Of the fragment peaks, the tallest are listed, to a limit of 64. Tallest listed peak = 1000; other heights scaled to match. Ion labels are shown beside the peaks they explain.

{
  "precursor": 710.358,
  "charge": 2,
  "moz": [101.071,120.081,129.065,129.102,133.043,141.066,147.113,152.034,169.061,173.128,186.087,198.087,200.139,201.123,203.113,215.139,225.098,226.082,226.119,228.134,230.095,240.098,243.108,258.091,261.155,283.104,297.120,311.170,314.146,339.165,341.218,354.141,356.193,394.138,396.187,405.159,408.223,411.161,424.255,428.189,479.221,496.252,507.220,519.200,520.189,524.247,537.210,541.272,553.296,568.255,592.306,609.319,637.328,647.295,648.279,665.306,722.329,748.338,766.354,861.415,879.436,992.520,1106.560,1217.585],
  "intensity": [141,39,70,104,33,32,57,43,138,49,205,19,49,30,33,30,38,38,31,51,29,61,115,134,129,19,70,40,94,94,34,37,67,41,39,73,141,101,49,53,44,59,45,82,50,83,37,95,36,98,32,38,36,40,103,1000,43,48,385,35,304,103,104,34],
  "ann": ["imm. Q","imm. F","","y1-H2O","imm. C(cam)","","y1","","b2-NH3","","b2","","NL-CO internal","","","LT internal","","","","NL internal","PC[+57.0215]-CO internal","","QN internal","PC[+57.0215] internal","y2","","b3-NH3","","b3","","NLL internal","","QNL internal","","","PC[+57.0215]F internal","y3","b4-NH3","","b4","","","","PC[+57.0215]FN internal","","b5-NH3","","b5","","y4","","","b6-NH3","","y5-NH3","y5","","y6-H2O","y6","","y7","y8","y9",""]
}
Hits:
  GQQNLLTPC[+57.0215]FNK | 0.99
Calculated mass: 1418.6976 Da
Neutral mass: 1418.701 Da

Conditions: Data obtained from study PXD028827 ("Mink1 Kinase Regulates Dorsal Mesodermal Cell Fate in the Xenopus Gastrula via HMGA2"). Taxonomy: Xenopus tropicalis. Sample details: material: whole embryo lysate, soluble fraction; genotype: wild type; treatment: uninjected control; time: stage 10. The data come from LTQ Orbitrap Elite.